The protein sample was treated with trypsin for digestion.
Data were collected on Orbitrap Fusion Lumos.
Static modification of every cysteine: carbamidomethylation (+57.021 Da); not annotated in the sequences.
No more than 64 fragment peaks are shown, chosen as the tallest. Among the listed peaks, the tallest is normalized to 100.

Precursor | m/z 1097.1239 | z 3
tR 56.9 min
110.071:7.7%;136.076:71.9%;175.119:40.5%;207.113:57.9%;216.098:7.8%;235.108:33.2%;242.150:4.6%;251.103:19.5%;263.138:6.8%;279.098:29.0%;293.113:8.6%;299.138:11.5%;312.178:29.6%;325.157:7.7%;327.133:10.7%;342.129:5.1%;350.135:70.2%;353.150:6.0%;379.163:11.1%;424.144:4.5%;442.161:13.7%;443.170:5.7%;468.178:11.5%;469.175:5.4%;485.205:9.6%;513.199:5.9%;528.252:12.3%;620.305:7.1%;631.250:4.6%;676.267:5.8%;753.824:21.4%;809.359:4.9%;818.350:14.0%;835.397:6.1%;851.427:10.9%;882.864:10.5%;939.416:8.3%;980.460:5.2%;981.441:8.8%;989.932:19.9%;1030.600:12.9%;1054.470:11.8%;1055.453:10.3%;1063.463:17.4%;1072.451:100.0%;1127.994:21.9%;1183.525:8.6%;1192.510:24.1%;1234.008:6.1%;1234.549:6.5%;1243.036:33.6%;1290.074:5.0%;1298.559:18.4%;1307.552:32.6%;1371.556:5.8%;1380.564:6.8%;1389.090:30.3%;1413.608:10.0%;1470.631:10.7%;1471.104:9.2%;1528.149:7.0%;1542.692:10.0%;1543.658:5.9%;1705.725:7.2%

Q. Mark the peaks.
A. {"y1": 175.119, "y2": 312.178, "y4": 528.252, "y9": 1072.451, "y12++": 753.824, "y13++": 818.350, "y14++": 882.864, "y15++": 939.416, "y16++": 989.932, "y17++": 1063.463, "y18++": 1127.994, "y19++": 1192.510, "y20++": 1243.036, "y21++": 1307.552, "y22++": 1389.090, "y23++": 1470.631, "y24++": 1528.149, "b2": 235.108, "b3": 350.135, "b4": 513.199, "b5": 676.267, "y17-H2O++": 1054.470, "y21-H2O++": 1298.559, "y22-NH3++": 1380.564, "a2": 207.113, "a4": 485.205, "internal YD-CO": 251.103, "internal YD": 279.098, "internal YE": 293.113, "internal YY-CO": 299.138, "internal YY": 327.133, "internal YDY": 442.161, "immonium H": 110.071, "immonium Y": 136.076}

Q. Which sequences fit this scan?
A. AYDYYETEEFTIEEYRDPCSAESEHR
How sure: 99%
Alternatives: none in contention

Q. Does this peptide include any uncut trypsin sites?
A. 1, C-terminal to R16.